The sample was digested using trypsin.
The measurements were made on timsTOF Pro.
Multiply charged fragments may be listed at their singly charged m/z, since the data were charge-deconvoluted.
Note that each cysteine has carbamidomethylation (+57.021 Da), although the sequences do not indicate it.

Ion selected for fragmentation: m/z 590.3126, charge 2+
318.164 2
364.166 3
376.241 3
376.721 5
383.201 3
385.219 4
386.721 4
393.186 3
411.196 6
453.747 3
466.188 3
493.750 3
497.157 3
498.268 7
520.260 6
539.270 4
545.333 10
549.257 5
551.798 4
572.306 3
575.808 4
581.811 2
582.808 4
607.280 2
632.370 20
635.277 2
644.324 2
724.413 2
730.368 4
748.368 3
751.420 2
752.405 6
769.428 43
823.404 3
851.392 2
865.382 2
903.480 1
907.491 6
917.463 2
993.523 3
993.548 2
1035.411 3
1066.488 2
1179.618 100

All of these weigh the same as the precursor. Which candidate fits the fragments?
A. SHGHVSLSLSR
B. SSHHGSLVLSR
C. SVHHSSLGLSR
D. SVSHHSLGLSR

D. Count of matched b and y ions: 0 for A, 0 for B, 5 for C and 9 for D.

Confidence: confident, 99%
Explained peaks: 1179.62 = prec | 769.43 = y7 | 632.37 = y6 | 545.33 = y5 | 411.20 = b4 | 752.41 = y7-NH3 | 385.22 = y7^2 | 730.37 = b7-H2O | 453.75 = y8^2 | 393.19 = b4-H2O | 383.20 = a4 | 748.37 = b7 | 993.52 = y9 | 751.42 = y7-H2O | 635.28 = b6